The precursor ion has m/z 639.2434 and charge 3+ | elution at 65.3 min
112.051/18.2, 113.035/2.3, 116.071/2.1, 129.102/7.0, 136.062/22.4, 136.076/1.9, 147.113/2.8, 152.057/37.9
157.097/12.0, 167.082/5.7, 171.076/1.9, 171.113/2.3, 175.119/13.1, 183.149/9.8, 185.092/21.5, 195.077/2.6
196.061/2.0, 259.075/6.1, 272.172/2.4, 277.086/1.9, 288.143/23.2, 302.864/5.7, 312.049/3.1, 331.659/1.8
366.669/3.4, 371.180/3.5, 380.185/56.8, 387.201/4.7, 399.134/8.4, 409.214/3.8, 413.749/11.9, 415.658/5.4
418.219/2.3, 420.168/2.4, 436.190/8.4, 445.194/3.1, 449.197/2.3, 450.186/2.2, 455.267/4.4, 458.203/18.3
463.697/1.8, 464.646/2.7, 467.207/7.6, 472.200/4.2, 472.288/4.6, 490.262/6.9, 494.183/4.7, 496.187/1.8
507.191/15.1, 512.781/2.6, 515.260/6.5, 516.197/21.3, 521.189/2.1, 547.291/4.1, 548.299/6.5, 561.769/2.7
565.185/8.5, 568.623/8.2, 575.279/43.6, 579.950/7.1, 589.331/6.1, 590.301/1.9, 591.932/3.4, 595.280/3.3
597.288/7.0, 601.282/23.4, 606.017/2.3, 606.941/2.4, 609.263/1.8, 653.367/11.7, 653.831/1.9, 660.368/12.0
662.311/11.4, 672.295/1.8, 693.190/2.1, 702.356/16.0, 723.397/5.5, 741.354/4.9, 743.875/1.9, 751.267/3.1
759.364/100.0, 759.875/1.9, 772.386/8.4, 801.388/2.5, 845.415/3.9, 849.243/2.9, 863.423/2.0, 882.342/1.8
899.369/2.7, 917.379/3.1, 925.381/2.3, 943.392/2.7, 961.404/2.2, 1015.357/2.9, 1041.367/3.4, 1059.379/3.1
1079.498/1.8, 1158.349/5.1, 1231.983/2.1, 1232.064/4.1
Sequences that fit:
1. TS(ph)S(ph)KESS(ph)PIPSPTSDR 0.30
2. T(ph)SS(ph)KESS(ph)PIPSPTSDR 0.20
3. TS(ph)SKES(ph)S(ph)PIPSPTSDR 0.10
4. TS(ph)S(ph)KES(ph)SPIPSPTSDR 0.05
The doubt is over which residue is modified.
Identified fragments for the first candidate: 171.076 -> b2-H3PO4, 175.119 -> y1, 288.143 -> y5^2, 331.659 -> y6^2, 371.180 -> y7-H2O^2, 380.185 -> y7^2, 575.279 -> y5, 662.311 -> y6, 693.190 -> b5, 741.354 -> y7-H2O, 759.364 -> y7, 849.243 -> b7-H3PO4, 1059.379 -> b9-H3PO4

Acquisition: Sample: Homo sapiens. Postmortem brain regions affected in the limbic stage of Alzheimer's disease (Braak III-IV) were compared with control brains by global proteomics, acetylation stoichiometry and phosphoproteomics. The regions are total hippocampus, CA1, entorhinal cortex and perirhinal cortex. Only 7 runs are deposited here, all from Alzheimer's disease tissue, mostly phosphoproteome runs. The sample: material: brain tissue, entorhinal cortex; clinical group: Alzheimer's disease (Braak stage III-IV); extract: Fe(III)-IMAC phosphopeptide enrichment. The protein sample was treated with trypsin for digestion. Instrument: Q Exactive HF; fragmentation: HCD.